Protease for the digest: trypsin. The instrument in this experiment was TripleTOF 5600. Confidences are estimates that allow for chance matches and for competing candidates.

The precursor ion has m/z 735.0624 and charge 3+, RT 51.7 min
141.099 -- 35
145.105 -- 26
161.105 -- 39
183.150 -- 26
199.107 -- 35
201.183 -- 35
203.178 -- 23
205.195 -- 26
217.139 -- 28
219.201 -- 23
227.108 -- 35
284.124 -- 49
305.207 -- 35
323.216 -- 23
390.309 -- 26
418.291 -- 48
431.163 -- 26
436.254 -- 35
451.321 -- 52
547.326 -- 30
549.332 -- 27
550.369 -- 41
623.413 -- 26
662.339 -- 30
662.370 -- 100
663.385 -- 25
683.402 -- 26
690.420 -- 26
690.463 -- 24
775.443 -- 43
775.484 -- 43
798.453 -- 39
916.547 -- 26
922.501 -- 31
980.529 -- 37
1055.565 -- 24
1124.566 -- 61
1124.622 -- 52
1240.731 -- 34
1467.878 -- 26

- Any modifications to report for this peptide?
  Yes: an iTRAQ 8-plex tag on the N-terminus, oxidation on M12 and an iTRAQ 8-plex tag on K14.

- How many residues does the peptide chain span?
  14 amino acid residues.

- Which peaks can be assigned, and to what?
  451.321,y1 +K[iTRAQ8plex]
550.369,y2 +V
980.529,y6
418.291,b1 +[iTRAQ8plex]-I
547.326,b2 +E
662.370,b3 +D
775.443,b4 +L
922.501,b5 +F
1124.566,b7 +SD
390.309,a1
284.124,internal-PEG
305.207,whole tag
663.385,b3 13C

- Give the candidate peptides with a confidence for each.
  [iTRAQ8plex]-IEDLFSDVPEGM[Oxidation]VK[iTRAQ8plex] [very strong, 98%]

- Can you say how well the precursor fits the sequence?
  The computed m/z is 735.0641; the error is therefore -2.3 ppm.

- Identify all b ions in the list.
  b1, b2, b3, b4, b5 and b7.

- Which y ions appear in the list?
  y1, y2 and y6.